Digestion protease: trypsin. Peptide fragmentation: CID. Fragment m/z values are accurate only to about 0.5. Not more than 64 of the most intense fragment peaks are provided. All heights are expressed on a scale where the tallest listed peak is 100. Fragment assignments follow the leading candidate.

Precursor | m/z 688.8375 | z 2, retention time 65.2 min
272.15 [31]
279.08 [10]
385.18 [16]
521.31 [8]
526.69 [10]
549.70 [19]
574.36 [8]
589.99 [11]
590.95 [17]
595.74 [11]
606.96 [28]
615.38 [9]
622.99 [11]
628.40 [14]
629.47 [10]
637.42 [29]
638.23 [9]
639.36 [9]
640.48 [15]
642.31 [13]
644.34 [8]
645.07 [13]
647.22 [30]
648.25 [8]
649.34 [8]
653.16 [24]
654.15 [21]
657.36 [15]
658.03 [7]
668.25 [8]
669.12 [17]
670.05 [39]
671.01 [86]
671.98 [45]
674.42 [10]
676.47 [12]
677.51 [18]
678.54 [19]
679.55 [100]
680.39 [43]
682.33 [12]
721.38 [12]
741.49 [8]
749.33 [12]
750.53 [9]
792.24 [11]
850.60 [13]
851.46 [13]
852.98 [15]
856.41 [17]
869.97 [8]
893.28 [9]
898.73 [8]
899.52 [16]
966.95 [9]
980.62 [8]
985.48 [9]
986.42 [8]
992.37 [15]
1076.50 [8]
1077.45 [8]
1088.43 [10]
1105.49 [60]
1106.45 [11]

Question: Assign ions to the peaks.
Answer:
272.15 y2 +PR
385.18 y3 +I
628.40 y5 +NE
741.49 y6 +I
856.41 y7 +D
985.48 y8 +E
279.08 b2 +DY
521.31 b4 +LE
749.33 b6 +DI
992.37 b8 +NE
1105.49 b9 +I
1088.43 b9-NH3
679.55 precursor-H2O++
1106.45 b9 M+1

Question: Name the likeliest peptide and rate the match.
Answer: DYLEDINEIPR (confident, 99%)

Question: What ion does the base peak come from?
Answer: m/z 679.55 is identified as precursor-H2O++, representing the whole peptide after loss of water.